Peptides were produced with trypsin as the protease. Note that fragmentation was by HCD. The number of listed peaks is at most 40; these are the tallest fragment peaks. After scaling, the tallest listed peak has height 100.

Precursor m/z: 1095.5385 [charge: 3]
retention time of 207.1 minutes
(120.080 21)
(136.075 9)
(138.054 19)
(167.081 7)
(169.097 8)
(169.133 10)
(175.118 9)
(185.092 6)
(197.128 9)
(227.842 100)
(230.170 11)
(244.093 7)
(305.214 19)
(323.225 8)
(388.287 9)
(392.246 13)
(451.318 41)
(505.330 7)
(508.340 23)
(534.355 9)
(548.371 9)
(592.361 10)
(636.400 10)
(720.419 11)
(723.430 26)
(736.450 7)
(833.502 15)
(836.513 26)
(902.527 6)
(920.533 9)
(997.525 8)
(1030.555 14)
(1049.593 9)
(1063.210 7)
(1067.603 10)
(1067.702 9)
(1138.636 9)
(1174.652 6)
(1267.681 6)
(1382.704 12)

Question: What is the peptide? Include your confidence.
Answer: [TMTpro]-SISQLSFAEDIS[Phospho]ADEDDQILSQGK[TMTpro] - near certain, 99%

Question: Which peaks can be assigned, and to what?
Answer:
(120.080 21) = imm F
(136.075 9) = unassigned
(138.054 19) = unassigned
(167.081 7) = unassigned
(169.097 8) = unassigned
(169.133 10) = unassigned
(175.118 9) = unassigned
(185.092 6) = unassigned
(197.128 9) = unassigned
(227.842 100) = unassigned
(230.170 11) = unassigned
(244.093 7) = DQ internal
(305.214 19) = cleaved tag
(323.225 8) = unassigned
(388.287 9) = unassigned
(392.246 13) = b1
(451.318 41) = y1
(505.330 7) = b2
(508.340 23) = y2
(534.355 9) = unassigned
(548.371 9) = unassigned
(592.361 10) = b3
(636.400 10) = y3
(720.419 11) = b4
(723.430 26) = y4
(736.450 7) = unassigned
(833.502 15) = b5
(836.513 26) = y5
(902.527 6) = b6-H2O
(920.533 9) = b6
(997.525 8) = unassigned
(1030.555 14) = unassigned
(1049.593 9) = b7-H2O
(1063.210 7) = unassigned
(1067.603 10) = b7
(1067.702 9) = unassigned
(1138.636 9) = b8
(1174.652 6) = unassigned
(1267.681 6) = b9
(1382.704 12) = b10

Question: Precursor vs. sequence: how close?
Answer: We calculate m/z 1095.5404, so the error is -1.7 ppm.

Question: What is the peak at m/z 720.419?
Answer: The ion at m/z 720.419 is b4, corresponding to the first 4 residues (SISQ), charge 1+.

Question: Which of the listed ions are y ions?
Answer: y1, y2, y3, y4 and y5.

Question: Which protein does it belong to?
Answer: Ribosomal RNA processing protein 1 homolog B (RRP1B, Q14684), residues 339 to 362.